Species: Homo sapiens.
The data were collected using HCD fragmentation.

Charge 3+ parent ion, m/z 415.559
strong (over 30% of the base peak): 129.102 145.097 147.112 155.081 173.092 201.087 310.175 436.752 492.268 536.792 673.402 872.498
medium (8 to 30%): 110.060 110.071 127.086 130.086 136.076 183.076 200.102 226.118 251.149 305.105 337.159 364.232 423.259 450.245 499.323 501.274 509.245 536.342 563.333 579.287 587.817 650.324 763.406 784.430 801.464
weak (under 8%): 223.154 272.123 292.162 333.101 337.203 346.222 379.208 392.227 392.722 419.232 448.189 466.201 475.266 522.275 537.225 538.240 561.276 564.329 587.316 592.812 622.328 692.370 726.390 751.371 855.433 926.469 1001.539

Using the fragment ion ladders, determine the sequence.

Precursor (3+) at m/z 415.559: neutral mass 1243.655 Da.

Take water plus a proton (19.018) as the start and read the y series from the C-terminus:
y1 147.112: +128.094 = K
y2 310.175: +163.063 = Y
y3 423.259: +113.084 = L/I
y4 536.342: +113.083 = L/I
y5 673.402: +137.060 = H
y6 801.464: +128.062 = Q
y7 872.498: +71.034 = A
y8 1001.539: +129.041 = E
Remaining mass between the last y ion and MH+: 243.12 = a gap (could be D + K, or R + S, in either order)

Together the steps give <gap 243.12>EAQHLLYK, with each open stretch written as its mass. Mass does not tell L from I, so L stands for either.

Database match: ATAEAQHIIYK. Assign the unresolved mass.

Gap 243.12 -> ATA (243.122)
Total: 1243.656 Da calculated, 1243.655 Da from the precursor.

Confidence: 99%
Assignments:
| m/z | ion |
|---|---|
| 110.071 | Imm-H |
| 129.102 | y1-H2O+ |
| 130.086 | y1-NH3+ |
| 136.076 | Imm-Y |
| 145.097 | a2+ |
| 147.112 | y1+ |
| 155.081 | b2-H2O+ |
| 173.092 | b2+ |
| 183.076 | internal AE-H2O |
| 200.102 | internal AQ |
| 201.087 | internal AE |
| 223.154 | internal HI-CO |
| 226.118 | b3-H2O+ |
| 251.149 | internal HI |
| 272.123 | internal AEA |
| 292.162 | y2-H2O+ |
| 310.175 | y2+ |
| 337.159 | internal AQH |
| 337.203 | y5++ |
| 364.232 | internal HII |
| 379.208 | internal QHI |
| 392.722 | y6-NH3++ |
| 423.259 | y3+ |
| 436.752 | y7++ |
| 450.245 | internal AQHI |
| 466.201 | internal EAQH |
| 492.268 | y8-H2O++ |
| 501.274 | y8++ |
| 536.342 | y4+ |
| 536.792 | y9++ |
| 587.316 | y10++ |
| 587.817 | y10++ M+1 |
| 673.402 | y5+ |
| 784.430 | y6-NH3+ |
| 801.464 | y6+ |
| 872.498 | y7+ |
| 1001.539 | y8+ |